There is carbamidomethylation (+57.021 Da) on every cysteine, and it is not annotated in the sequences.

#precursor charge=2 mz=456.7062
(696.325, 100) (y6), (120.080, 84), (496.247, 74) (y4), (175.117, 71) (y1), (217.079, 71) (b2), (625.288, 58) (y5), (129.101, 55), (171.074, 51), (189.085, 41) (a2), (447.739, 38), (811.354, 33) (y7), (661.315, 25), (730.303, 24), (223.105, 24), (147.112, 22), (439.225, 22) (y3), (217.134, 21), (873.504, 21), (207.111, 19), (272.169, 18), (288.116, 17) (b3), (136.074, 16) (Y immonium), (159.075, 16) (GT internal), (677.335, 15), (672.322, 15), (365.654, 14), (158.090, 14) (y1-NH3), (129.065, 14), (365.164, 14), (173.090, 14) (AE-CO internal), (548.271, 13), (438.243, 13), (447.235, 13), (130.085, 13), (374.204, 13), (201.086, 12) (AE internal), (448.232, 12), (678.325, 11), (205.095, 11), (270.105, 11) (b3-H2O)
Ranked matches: {"TDAEGTYR": 0.99}
Error: -0.7 ppm
Intensity explained: 50%

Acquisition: Digestion was done with trypsin. Data were collected with HCD fragmentation on Orbitrap Exploris 480.